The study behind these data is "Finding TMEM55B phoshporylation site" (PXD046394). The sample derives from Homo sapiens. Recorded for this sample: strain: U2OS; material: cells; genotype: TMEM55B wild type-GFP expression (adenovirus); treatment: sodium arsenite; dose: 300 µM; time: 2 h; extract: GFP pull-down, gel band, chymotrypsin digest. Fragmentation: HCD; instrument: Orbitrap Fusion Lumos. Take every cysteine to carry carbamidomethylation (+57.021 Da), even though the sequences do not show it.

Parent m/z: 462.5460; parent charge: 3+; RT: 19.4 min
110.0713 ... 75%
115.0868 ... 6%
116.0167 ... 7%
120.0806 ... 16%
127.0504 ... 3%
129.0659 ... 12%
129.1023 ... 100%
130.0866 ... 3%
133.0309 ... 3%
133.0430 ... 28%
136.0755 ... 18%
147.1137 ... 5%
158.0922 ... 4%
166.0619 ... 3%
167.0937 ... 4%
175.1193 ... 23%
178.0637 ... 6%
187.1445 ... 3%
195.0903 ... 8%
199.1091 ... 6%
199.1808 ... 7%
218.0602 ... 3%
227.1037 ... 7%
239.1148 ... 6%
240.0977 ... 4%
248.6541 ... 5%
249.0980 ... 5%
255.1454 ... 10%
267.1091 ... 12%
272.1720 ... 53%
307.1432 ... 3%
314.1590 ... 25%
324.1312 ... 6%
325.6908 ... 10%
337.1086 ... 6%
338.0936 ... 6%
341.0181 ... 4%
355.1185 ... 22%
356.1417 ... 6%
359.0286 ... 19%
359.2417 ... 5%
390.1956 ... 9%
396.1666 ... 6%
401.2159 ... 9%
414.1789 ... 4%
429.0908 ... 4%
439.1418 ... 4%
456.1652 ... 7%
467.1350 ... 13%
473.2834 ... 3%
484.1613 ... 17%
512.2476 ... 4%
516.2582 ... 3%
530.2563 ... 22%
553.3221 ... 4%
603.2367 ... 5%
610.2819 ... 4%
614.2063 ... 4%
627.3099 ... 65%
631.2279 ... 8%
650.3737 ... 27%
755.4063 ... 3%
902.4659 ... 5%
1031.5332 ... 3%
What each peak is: 175.12 [y1+ +R], 272.17 [y2+ +P], 401.22 [y3+ +E], 530.26 [y4+ +E], 627.31 [y5+ +P], 314.16 [y5++], 755.41 [y6+ +K], 902.47 [y7+ +F], 516.26 [y8++ +E], 390.20 [y9+++ +H], 218.06 [b2+ +CG], 355.12 [b3+ +H], 178.06 [b3++], 484.16 [b4+ +E], 631.23 [b5+ +F], 158.09 [y1-NH3+], 255.15 [y2-NH3+], 512.25 [y4-H2O+], 610.28 [y5-NH3+], 337.11 [b3-H2O+], 133.04 [a1+], 456.17 [a4+], 603.24 [a5+], 199.11 [int. PE-CO], 227.10 [int. PE], 239.11 [int. HE-CO], 249.10 [int. HE-H2O], 267.11 [int. HE], 324.13 [int. GHE], 396.17 [int. HEF-H2O], 414.18 [int. HEF], 110.07 [immonium H], 120.08 [immonium F]
Call: CGHEFKPEEPR
Confidence in the match: 99%
Could also be: none
Modifications: only the fixed ones; Precursor error: -2.3 ppm; Share of listed intensity explained: 61%; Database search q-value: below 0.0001; Protein match: Serine/threonine-protein kinase 11-interacting protein (STK11IP, Q8N1F8); Residues: 675-685; Protein's organism: Homo sapiens